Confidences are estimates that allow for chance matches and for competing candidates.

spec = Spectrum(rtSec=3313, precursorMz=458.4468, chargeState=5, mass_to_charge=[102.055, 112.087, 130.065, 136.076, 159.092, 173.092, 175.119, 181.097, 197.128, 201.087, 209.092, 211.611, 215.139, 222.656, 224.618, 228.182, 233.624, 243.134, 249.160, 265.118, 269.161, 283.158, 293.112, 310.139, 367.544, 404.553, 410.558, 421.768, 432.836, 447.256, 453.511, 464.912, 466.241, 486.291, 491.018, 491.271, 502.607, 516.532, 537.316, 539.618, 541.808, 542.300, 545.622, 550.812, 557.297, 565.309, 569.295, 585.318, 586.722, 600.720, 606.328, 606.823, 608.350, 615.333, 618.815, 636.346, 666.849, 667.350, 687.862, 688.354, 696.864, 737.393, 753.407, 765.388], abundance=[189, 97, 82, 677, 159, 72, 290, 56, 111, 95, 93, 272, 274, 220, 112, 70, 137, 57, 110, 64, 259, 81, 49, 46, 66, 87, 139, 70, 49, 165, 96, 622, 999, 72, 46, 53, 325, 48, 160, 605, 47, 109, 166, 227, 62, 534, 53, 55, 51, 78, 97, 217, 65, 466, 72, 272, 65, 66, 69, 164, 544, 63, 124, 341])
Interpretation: EPTRVAELYEEELRELRR
How sure: confident, 99%
Mods: none; Molecular formula: C98H162N30O33; Precursor error: +2.4 ppm; Explained intensity: 72%; Precursor neutral mass: 2287.198 Da; Residues whose order the peaks leave open: E1-V5, L13-E15, L16-R17
Annotation: b4-H2O (466.241), immonium Y (136.076), y10(3+) (464.912), y10(2+) (696.864), b5-H2O (565.309), y9(2+) (615.333), b7-H2O (765.388), y11(3+) (502.607), y1 (175.119), internal EL-CO (215.139), b6-H2O (636.346), y8(2+) (550.812), y3(2+) (222.656), y9-NH3(2+) (606.823), a1 (102.055), y12(3+) (545.622), y10-NH3(2+) (688.354), y9(3+) (410.558), b4-H2O(2+) (233.624), y11(2+) (753.407), y8-NH3(2+) (542.300), y9-H2O(2+) (606.328), immonium R-NH3 (112.087), internal AE (201.087), b2-H2O (209.092), b5-H2O(2+) (283.158), y7(2+) (486.291), internal AE-CO (173.092), y6(2+) (421.768), y10-H2O(2+) (687.862), y8(3+) (367.544), internal YE-CO (265.118), internal EL (243.134), y13(3+) (569.295), internal YE (293.112), y8-H2O(2+) (541.808), b3-H2O (310.139)

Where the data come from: Biological source: Homo sapiens. Experimental condition: run type: fraction series; material: ureter tissue; clinical group: healthy; extract: whole tissue protein extract, OFFGel isoelectric focusing prefractionation, tryptic digest; method: Q Exactive, 120 min reversed-phase gradient, DDA; fraction: OFFGel fraction 3. The digesting enzyme was trypsin. Peptide fragmentation: HCD.